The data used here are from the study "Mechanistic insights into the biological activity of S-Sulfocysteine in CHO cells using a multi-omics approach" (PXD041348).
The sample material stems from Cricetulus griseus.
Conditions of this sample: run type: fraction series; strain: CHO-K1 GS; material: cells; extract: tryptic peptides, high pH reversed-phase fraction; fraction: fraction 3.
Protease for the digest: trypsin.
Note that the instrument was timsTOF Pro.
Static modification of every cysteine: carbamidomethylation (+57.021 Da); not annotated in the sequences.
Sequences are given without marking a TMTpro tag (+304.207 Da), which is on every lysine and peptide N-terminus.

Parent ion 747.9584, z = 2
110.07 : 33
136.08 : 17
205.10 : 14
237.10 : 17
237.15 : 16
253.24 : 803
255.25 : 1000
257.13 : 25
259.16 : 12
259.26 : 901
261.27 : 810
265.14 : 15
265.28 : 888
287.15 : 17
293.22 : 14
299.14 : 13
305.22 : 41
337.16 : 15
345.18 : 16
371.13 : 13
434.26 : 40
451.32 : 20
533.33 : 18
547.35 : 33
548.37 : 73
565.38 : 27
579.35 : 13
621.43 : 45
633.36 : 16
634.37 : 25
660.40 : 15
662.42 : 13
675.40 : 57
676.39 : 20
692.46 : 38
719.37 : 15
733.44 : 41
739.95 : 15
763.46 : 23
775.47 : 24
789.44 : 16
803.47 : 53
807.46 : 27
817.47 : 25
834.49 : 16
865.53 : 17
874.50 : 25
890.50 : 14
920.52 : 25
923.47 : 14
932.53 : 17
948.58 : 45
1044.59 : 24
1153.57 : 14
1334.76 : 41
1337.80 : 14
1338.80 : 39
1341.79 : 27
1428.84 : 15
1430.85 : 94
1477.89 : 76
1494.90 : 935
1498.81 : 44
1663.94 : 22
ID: ELQQAGLK (prob. 90%)
Modified residues: only the fixed ones | Theoretical neutral mass: 1493.9063 Da | Mass error: -2.7 ppm | Explained intensity: 6% | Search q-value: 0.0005
Fragment matches: 675.40 [b3], 803.47 [b4], 621.43 [y3], 948.58 [y6], 434.26 [b1], 692.46 [y4], 547.35 [b2], 874.50 [b5], 1044.59 [b7], 775.47 [a4], 451.32 [y1]